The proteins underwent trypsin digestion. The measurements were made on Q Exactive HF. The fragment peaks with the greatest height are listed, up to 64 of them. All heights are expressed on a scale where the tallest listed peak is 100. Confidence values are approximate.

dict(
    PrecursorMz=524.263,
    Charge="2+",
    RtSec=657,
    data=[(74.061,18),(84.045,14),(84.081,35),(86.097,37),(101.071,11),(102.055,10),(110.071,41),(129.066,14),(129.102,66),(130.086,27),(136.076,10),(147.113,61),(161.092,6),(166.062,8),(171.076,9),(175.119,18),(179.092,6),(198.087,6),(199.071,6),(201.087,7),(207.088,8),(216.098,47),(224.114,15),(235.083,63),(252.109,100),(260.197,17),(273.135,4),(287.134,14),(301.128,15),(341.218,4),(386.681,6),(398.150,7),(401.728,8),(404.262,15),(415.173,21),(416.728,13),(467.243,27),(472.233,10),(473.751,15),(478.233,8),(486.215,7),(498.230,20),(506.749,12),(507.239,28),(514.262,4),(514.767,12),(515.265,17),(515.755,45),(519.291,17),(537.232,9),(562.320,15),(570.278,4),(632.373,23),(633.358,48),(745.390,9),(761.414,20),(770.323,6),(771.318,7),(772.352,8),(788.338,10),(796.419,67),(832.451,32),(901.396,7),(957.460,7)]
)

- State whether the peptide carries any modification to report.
  Modifications to report: none.

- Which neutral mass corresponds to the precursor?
  Applying (m/z − 1.00728) × 2 yields 1046.511 Da.

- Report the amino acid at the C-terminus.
  K = lysine.

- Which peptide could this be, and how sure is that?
  NHYASSQIK [very strong, 99%]

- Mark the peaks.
  252.109 b2, 796.419 y7, 129.102 y1-18, 235.083 b2-17, 147.113 y1, 633.358 y6, 515.755 p-17(2+), 110.071 imm. H, 86.097 imm. L/I, 84.081 imm. K-17, 467.243 y8(2+), 130.086 y1-17, 415.173 b3, 260.197 y2, 301.128 internal-HY, 224.114 a2, 562.320 y5, 84.045 imm. Q-17, 101.071 imm. Q, 136.076 imm. Y, 788.338 b7, 398.150 b3-17, 486.215 b4, 770.323 b7-18, 273.135 internal-HY-28
Another precursor seems to contribute: TNAELDKTR, charge 2, m/z 524.28; its peaks: 175.119 y1, 216.098 b2, 287.134 b3, 404.262 y3, 519.291 y4, 632.373 y5, 761.414 y6, 832.451 y7